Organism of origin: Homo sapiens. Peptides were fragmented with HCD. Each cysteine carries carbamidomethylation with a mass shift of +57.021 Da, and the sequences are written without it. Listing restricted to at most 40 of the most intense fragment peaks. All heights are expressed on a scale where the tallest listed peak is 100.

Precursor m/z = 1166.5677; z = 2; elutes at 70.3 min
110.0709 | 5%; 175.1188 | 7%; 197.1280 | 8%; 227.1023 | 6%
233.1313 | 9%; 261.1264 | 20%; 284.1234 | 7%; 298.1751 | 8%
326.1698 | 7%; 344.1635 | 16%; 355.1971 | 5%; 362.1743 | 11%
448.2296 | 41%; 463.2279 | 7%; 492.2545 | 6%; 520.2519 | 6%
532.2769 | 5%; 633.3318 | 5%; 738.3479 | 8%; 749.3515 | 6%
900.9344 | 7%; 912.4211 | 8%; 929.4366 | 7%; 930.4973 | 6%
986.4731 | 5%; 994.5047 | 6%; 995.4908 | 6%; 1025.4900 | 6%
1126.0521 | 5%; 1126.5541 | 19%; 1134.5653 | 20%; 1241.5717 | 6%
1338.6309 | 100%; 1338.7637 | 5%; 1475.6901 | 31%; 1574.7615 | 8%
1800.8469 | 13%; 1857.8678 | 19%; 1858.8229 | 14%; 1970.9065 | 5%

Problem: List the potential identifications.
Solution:
* M[Oxidation]LTLGPEVHPDTIYSVDWSR	very high

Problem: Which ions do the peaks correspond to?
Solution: [(110.0709, "H immonium"), (175.1188, "y1"), (197.1280, "b2-CH4SO"), (227.1023, "int PE"), (233.1313, "a2"), (261.1264, "b2"), (284.1234, "int GPE"), (298.1751, "b3-CH4SO"), (326.1698, "int PEV"), (344.1635, "b3-H2O"), (362.1743, "b3"), (448.2296, "y3"), (463.2279, "int PEVH"), (532.2769, "b5"), (738.3479, "y12++"), (749.3515, "y6"), (900.9344, "y15++"), (912.4211, "y7"), (929.4366, "y16++"), (930.4973, "b9-CH4SO"), (994.5047, "b9"), (1025.4900, "y8"), (1126.5541, "y9"), (1134.5653, "p-CH4SO++"), (1241.5717, "y10"), (1338.6309, "y11"), (1475.6901, "y12"), (1574.7615, "y13"), (1800.8469, "y15"), (1857.8678, "y16")]

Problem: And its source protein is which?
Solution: Coronin-1A (CORO1A, P31146), residues 167 to 186.

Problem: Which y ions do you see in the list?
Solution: y1, y3, y6, y7, y8, y9, y10, y11, y12, y13, y15 and y16.

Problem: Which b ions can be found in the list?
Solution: b2, b3, b5 and b9.

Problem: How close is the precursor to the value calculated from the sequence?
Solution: The calculated m/z equals 1166.5675; accordingly, the error equals +0.1 ppm.